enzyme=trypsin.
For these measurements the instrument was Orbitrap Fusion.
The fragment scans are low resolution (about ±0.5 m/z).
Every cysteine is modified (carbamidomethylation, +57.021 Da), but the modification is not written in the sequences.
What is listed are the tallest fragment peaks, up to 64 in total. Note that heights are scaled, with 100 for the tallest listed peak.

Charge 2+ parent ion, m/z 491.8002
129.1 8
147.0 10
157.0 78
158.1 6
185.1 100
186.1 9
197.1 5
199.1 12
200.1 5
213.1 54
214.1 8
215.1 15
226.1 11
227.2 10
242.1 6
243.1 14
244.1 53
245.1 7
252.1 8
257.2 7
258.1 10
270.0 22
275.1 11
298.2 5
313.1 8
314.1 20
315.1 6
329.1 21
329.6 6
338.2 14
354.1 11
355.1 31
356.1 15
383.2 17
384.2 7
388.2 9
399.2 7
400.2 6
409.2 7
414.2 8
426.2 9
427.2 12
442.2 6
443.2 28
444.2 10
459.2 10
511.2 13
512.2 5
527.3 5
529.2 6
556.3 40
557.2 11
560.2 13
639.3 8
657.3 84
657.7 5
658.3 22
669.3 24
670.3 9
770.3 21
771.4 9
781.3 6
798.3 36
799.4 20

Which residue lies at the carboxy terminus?
Lysine, symbol K.

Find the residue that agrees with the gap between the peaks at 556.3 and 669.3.
It works out to 113.0, which fits leucine or isoleucine (L/I) (residue mass 113.1).

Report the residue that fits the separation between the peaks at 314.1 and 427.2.
Observed difference: 113.1. Matching residue: leucine or isoleucine (L/I). Residue mass: 113.1.

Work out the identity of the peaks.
{"147.0": "y1 +K", "244.1": "y2 +P", "443.2": "y4 +AQ", "556.3": "y5 +L", "669.3": "y6 +L", "798.3": "y7 +E", "185.1": "b2 +AL", "314.1": "b3 +E", "427.2": "b4 +L", "226.1": "y2-H2O", "354.1": "y3-H2O", "355.1": "y3-NH3", "426.2": "y4-NH3", "781.3": "y7-NH3", "409.2": "b4-H2O", "157.0": "a2", "399.2": "a4", "444.2": "y4 isotope", "557.2": "y5 isotope", "670.3": "y6 isotope", "799.4": "y7 isotope"}

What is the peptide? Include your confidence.
ALELLAQPK - confident

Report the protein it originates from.
DNA topoisomerase 1 (topA, Q11AC4), residues 779 to 787.